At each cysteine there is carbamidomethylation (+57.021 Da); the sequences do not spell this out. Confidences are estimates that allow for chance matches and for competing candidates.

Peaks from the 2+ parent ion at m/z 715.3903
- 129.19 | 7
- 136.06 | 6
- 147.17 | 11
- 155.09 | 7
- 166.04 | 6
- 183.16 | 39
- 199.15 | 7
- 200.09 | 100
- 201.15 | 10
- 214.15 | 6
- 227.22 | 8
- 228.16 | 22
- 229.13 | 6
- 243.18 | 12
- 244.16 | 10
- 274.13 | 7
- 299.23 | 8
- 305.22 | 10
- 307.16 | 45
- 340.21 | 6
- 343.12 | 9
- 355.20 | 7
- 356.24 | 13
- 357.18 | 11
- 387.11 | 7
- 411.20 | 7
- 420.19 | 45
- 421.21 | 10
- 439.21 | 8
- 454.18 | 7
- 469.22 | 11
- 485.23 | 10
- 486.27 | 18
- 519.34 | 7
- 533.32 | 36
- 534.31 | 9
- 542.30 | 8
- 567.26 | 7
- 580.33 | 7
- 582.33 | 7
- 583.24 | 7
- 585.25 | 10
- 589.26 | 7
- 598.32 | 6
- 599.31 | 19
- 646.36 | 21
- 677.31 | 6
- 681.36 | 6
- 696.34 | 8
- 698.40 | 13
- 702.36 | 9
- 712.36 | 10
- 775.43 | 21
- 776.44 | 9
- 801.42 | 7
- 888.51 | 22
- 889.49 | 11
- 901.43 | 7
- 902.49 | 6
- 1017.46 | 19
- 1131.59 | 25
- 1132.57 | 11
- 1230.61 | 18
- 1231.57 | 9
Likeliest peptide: AQVNELEIILCK
Confidence in the match: 99%
PTMs: only the fixed ones | Explained intensity: 56% | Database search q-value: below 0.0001 | From protein: Phosphoribulokinase/uridine kinase (Tery_1845, Q114H3) | Location: 248-259 | Taxon: Trichodesmium erythraeum
Assigned peaks:
- 129.19 | 7 y1-18
- 136.06 | 6 unassigned
- 147.17 | 11 y1
- 155.09 | 7 unassigned
- 166.04 | 6 unassigned
- 183.16 | 39 b2-17
- 199.15 | 7 unassigned
- 200.09 | 100 b2
- 201.15 | 10 unassigned
- 214.15 | 6 unassigned
- 227.22 | 8 unassigned
- 228.16 | 22 unassigned
- 229.13 | 6 unassigned
- 243.18 | 12 unassigned
- 244.16 | 10 unassigned
- 274.13 | 7 unassigned
- 299.23 | 8 b3
- 305.22 | 10 unassigned
- 307.16 | 45 y2
- 340.21 | 6 unassigned
- 343.12 | 9 unassigned
- 355.20 | 7 unassigned
- 356.24 | 13 unassigned
- 357.18 | 11 unassigned
- 387.11 | 7 unassigned
- 411.20 | 7 unassigned
- 420.19 | 45 y3
- 421.21 | 10 y3 isotope
- 439.21 | 8 unassigned
- 454.18 | 7 unassigned
- 469.22 | 11 unassigned
- 485.23 | 10 unassigned
- 486.27 | 18 unassigned
- 519.34 | 7 unassigned
- 533.32 | 36 y4
- 534.31 | 9 y4 isotope
- 542.30 | 8 b5
- 567.26 | 7 unassigned
- 580.33 | 7 unassigned
- 582.33 | 7 unassigned
- 583.24 | 7 unassigned
- 585.25 | 10 unassigned
- 589.26 | 7 unassigned
- 598.32 | 6 unassigned
- 599.31 | 19 unassigned
- 646.36 | 21 y5
- 677.31 | 6 unassigned
- 681.36 | 6 unassigned
- 696.34 | 8 unassigned
- 698.40 | 13 unassigned
- 702.36 | 9 unassigned
- 712.36 | 10 unassigned
- 775.43 | 21 y6
- 776.44 | 9 y6 isotope
- 801.42 | 7 unassigned
- 888.51 | 22 y7
- 889.49 | 11 y7 isotope
- 901.43 | 7 unassigned
- 902.49 | 6 unassigned
- 1017.46 | 19 y8
- 1131.59 | 25 y9
- 1132.57 | 11 y9 isotope
- 1230.61 | 18 y10
- 1231.57 | 9 y10 isotope

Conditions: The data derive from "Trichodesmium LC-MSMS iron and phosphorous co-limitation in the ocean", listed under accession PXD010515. Taxon: Trichodesmium erythraeum IMS101. Sample conditions: strain: IMS101. enzyme=trypsin. The mass spectrometer was Orbitrap Fusion. Fragment masses are of low resolution, good to about 0.5 m/z.